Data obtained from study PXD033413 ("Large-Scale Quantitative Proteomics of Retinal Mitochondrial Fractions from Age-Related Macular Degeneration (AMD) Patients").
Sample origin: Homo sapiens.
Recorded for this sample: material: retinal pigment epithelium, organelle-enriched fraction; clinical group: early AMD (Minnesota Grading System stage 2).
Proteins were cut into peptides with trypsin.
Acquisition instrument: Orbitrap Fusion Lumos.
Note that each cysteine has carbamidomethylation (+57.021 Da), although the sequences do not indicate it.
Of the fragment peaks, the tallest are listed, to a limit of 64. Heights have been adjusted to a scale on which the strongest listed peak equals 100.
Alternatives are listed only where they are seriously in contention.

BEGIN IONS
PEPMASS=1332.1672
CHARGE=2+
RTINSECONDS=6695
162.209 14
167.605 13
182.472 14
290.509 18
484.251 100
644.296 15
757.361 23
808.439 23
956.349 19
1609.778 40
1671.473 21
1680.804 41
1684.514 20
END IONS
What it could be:
- VINATEELIAGSTGPWESPQVPPDR 60%
Observed mass: 2662.320 Da
Fragment matches: 484.25 -> y4, 1680.80 -> y16, 1609.78 -> y15, 808.44 -> y7, 757.36 -> b7